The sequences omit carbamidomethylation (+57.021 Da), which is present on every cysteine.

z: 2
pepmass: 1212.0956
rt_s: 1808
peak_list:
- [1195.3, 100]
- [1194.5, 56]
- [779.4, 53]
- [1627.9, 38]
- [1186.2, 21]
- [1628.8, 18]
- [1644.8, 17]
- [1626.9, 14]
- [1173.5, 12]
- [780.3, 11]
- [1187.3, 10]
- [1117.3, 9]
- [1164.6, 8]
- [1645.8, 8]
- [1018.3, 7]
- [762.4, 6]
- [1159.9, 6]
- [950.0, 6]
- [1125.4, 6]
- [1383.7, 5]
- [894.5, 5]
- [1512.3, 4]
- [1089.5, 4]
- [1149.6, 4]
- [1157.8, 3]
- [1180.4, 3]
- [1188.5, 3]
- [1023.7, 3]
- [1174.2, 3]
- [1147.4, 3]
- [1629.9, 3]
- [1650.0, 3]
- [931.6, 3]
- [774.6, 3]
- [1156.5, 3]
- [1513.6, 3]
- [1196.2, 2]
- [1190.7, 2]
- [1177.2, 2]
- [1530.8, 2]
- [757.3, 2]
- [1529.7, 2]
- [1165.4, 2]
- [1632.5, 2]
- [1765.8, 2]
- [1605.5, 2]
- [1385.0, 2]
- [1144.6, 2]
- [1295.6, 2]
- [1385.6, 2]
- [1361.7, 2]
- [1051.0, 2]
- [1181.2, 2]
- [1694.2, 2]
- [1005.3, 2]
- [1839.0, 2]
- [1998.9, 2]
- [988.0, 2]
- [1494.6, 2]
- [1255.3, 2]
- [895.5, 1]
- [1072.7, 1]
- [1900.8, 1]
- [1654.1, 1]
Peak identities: 779.4 [y7]; 894.5 [y8 +D]; 1023.7 [y9 +E]; 1650.0 [y15]; 1018.3 [y18++ +HPE[Cation:Na]]; 774.6 [b6]; 1529.7 [b13]; 1644.8 [b14 +D]; 762.4 [y7-NH3]; 1190.7 [y11-H2O]; 757.3 [b6-NH3]; 1383.7 [b12-NH3]; 1626.9 [b14-H2O]; 1627.9 [b14-NH3]; 780.3 [y7 isotope]; 895.5 [y8 isotope]; 1530.8 [b13 isotope]; 1628.8 [b14-NH3 isotope]; 1645.8 [b14 isotope]
Peptide: QLFHPEQLISGKEDAANNYAR + a sodium ion in place of a proton (+21.982 Da) (site open) [40%]

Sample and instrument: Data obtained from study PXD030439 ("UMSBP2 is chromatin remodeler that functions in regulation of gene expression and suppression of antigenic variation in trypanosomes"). Sample origin: Trypanosoma brucei. Conditions of this sample: material: cell lysate; treatment: affinity pull-down with TbUMSBP2 bait; extract: high-salt eluate, SDS-PAGE gel band, tryptic digest. Proteins were cut into peptides with trypsin. The measurements used LTQ Orbitrap as the mass spectrometer and CID for fragmentation. Expect fragment mass errors of up to 0.5 m/z.